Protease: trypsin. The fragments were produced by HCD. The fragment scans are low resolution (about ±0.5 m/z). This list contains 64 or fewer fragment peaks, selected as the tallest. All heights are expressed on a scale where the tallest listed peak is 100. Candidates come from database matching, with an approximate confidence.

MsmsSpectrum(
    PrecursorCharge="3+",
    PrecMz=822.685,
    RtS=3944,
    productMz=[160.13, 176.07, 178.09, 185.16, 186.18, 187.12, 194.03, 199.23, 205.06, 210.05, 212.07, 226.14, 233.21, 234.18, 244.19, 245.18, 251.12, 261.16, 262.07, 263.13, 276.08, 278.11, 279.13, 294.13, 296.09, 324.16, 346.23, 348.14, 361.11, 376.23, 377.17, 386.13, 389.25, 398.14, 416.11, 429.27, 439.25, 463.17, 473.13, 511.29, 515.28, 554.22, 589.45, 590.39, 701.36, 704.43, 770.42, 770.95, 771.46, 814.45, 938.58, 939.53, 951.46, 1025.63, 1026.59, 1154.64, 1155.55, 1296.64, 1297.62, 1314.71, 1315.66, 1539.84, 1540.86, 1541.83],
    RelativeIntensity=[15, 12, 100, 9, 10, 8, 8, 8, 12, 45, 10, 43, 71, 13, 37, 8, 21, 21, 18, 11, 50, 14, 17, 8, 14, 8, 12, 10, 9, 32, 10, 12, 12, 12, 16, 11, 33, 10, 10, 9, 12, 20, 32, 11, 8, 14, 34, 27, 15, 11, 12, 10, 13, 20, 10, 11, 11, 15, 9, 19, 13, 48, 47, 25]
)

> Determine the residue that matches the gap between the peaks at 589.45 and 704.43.
The peaks are 114.98 apart, matching aspartate (D) with residue mass 115.03.

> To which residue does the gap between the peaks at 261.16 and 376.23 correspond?
The observed gap, 115.07, agrees with the residue mass of aspartate (D), 115.03.

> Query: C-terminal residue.
It is lysine (K).

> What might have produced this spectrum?
#1 LFDYC(cam)DIPQC(cam)ESSFDC(cam)GKPK, probability 99%

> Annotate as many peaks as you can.
226.14 y2-H2O
233.21 a2
244.19 y2
261.16 b2
376.23 b3
377.17 b3 M+1
429.27 y4
439.25 y11+++
511.29 a4
589.45 y5
590.39 y5 M+1
704.43 y6
770.42 y13++
814.45 b6
938.58 y8
1025.63 y9
1026.59 y9 M+1
1154.64 y10
1314.71 y11
1315.66 y11 M+1
1539.84 y13
1540.86 y13 M+1